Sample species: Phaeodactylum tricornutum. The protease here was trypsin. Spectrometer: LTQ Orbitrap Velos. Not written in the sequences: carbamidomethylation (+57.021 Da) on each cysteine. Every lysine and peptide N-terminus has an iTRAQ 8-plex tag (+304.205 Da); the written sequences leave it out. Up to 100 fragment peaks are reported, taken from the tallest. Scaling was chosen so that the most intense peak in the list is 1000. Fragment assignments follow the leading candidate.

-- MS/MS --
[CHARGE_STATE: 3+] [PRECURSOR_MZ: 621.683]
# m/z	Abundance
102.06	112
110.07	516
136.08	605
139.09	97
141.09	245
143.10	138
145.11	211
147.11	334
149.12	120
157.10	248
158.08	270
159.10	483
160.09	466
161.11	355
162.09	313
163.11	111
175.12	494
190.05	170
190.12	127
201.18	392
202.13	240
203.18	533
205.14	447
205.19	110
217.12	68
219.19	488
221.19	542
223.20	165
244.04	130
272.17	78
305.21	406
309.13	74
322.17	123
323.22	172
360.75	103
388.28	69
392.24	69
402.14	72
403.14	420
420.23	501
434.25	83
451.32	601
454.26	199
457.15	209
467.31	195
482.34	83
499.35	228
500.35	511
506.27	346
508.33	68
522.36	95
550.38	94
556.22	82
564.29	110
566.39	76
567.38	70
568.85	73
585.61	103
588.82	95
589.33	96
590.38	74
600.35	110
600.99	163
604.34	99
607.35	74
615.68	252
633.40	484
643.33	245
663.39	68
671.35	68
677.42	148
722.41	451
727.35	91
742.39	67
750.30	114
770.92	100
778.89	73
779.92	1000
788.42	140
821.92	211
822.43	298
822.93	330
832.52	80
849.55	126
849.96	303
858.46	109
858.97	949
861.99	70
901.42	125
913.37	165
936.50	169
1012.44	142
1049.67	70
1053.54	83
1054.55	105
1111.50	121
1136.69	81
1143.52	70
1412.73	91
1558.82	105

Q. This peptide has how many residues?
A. Peptide length = 11 residues.

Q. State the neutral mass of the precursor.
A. 1862.027 Da, which is the difference m/z − 1.00728 multiplied by 3.

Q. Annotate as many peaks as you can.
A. 102.06 immonium E, 136.08 immonium Y, 175.12 y1, 305.21 tag ion, 360.75 y3²⁺, 392.24 a1, 420.23 b1, 564.29 b3, 568.85 y7²⁺, 615.68 prec-H2O³⁺, 722.41 y10²⁺, 727.35 b4, 779.92 b9-NH3²⁺, 788.42 b9²⁺, 832.52 y4-NH3, 849.55 y4, 901.42 b6, 1049.67 y6, 1136.69 y7, 1558.82 b9-NH3

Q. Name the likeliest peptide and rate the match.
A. DGSYSSIEKLR
Assignment confidence: high, 99%

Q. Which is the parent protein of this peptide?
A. Synthase of glutamate synthase (GltD, B7FZB0), residues 60 to 70.

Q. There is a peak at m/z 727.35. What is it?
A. The peak at m/z 727.35 belongs to b4, i.e. the first 4 residues (DGSY), charge 1+.